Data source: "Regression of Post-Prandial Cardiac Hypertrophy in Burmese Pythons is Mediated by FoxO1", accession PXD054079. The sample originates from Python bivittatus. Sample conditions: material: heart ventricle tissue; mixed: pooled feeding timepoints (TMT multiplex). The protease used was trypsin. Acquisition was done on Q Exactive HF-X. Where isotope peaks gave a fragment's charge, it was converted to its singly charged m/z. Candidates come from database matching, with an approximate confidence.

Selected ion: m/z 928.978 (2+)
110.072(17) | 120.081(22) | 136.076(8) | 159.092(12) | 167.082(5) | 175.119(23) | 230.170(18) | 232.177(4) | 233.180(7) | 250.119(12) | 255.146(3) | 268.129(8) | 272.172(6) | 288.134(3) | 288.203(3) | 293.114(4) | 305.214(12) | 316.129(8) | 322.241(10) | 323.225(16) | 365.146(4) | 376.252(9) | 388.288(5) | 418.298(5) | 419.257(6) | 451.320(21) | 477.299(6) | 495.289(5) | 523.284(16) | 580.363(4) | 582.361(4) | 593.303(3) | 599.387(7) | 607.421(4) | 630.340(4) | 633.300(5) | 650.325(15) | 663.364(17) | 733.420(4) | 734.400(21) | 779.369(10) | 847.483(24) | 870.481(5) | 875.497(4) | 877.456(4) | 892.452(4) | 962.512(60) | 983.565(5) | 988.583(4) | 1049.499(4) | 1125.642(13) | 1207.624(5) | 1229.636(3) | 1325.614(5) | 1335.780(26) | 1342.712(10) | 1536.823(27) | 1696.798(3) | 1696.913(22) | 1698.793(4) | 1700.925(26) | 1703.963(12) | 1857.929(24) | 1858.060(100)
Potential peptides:
- [TMTpro]-NLFENVADW[Trp->Kynurenin]VADR - 0.35
Neutral mass: 1855.941 Da
Peaks accounted for: 175.119 -> y1 | 650.325 -> y5 | 1049.499 -> y9 | 1325.614 -> y11 | 419.257 -> b1 | 1207.624 -> b8 | 633.300 -> y5-17 | 120.081 -> immonium F | 159.092 -> immonium W | 305.214 -> cleaved tag